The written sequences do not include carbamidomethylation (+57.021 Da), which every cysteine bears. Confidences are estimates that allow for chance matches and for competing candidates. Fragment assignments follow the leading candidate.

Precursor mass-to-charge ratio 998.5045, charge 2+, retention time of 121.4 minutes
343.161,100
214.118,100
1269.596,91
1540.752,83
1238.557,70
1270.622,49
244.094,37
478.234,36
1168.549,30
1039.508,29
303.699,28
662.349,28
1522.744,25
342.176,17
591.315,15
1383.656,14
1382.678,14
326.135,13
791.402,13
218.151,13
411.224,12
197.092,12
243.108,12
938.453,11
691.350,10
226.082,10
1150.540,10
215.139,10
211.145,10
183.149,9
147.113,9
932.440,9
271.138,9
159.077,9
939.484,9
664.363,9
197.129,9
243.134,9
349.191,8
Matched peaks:
214.118 → b2
1269.596 → y11
1540.752 → y14
478.234 → y4
1168.549 → y10
1039.508 → y9
662.349 → y6
1522.744 → y14-18
342.176 → b3
591.315 → y5
1382.678 → y12
791.402 → y7
218.151 → y2
197.092 → b2-17
243.108 → int NQ
938.453 → y8
1150.540 → y10-18
215.139 → int TL
147.113 → y1
159.077 → int GT
939.484 → b9-17
197.129 → int TL-18
243.134 → int IE
349.191 → y3
Call: VNQIGTLTETFEAIEMAK via the M+1 peak, fairly high
PTMs: none; Calculated mass: 1994.0030 Da; Intensity explained: 61%; Neutral mass: 1994.994 Da (M+1 peak)

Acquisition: The material is from Streptococcus mutans serotype C. Sample details: material: cytoplasmic membrane; medium: Terleckyj defined medium; genotype: sfp deletion. The digesting enzyme was trypsin. Instrument: Q Exactive HF.